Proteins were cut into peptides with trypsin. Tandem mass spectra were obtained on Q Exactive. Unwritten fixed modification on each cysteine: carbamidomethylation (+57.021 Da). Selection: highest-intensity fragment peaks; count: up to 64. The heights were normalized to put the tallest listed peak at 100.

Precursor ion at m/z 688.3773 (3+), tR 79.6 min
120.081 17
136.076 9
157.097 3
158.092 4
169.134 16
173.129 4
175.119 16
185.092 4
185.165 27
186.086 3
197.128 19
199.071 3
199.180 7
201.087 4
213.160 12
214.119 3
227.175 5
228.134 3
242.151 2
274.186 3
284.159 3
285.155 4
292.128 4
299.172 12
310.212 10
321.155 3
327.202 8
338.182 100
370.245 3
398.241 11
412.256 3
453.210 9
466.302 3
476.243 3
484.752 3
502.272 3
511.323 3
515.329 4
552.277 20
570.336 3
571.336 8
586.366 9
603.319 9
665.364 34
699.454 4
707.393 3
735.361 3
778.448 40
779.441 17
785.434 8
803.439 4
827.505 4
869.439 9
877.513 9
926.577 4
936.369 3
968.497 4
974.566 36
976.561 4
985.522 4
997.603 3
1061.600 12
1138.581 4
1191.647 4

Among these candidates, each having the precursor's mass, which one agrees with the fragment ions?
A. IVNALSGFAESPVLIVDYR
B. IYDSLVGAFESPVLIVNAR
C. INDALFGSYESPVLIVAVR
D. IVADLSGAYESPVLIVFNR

A = IVNALSGFAESPVLIVDYR. Count of matched b and y ions: 13 for A, 1 for B, 3 for C and 2 for D.

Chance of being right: 99%
Explained peaks: 175.119 is y1, 338.182 is y2, 453.210 is y3, 552.277 is y4, 665.364 is y5, 778.448 is y6, 877.513 is y7, 974.566 is y8, 1061.600 is y9, 213.160 is b2, 327.202 is b3, 398.241 is b4, 511.323 is b5, 158.092 is y1-NH3, 321.155 is y2-NH3, 185.165 is a2, 370.245 is a4, 157.097 is internal-SP-CO, 169.134 is internal-PV-CO, 185.092 is internal-SP, 186.086 is internal-NA, 197.128 is internal-PV, 199.180 is internal-LI-CO, 201.087 is internal-AE, 214.119 is internal-VN, 227.175 is internal-LI, 284.159 is internal-SPV, 285.155 is internal-VNA, 292.128 is internal-SGF, 299.172 is internal-NAL, 310.212 is internal-PVL, 120.081 is imm(F), 136.076 is imm(Y), 779.441 is y6 isotope